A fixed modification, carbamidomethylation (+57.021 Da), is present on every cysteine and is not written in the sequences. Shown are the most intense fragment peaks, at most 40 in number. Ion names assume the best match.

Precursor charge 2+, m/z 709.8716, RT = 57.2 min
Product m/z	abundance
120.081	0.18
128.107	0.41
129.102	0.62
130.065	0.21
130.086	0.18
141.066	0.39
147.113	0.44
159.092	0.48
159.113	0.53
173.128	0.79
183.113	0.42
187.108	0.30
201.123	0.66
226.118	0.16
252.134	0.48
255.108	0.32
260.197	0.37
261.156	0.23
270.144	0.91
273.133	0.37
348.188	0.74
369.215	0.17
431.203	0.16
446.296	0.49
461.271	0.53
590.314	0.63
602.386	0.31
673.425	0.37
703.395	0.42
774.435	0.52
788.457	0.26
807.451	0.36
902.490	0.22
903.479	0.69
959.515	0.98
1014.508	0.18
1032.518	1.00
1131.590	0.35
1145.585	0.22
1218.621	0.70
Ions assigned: 147.113 (y1), 261.156 (y2), 348.188 (y3), 461.271 (y4), 590.314 (y5), 703.395 (y6), 774.435 (y7), 903.479 (y8), 1032.518 (y9), 1131.590 (y10), 1218.621 (y11), 201.123 (b2), 129.102 (y1-H2O), 130.086 (y1-NH3), 1014.508 (y9-H2O), 183.113 (b2-H2O), 270.144 (b3-H2O), 369.215 (b4-H2O), 173.128 (a2), 159.113 (int SV-CO), 187.108 (int SV)
Candidate sequences:
* VTSVEEAIEISNK | 0.99
PTMs: none
Molecular formula: C60H103N15O24
Cleavages seen: 11 of 12
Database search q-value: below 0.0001
From protein: NADP-dependent glyceraldehyde-3-phosphate dehydrogenase (gapN, Q59931)
Position in protein: 388-400
Precursor neutral mass: 1417.729 Da
Order not fixed by the main ion series: V1-T2
Probably mixed in: GTNWGNDAGVSVLK, charge 2, m/z 709.36; its peaks: 260.197 (y2), 446.296 (y4), 602.386 (y6), 673.425 (y7), 902.490 (y9), 959.515 (y10)

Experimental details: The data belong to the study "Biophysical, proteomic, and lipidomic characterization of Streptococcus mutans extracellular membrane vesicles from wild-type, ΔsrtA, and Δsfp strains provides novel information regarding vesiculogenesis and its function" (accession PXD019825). The sample was prepared from Streptococcus mutans serotype C. Recorded for this sample: material: cytoplasmic membrane; medium: Terleckyj defined medium; genotype: sfp deletion. Enzymatic digestion was performed using trypsin. The mass spectrometer was Q Exactive HF.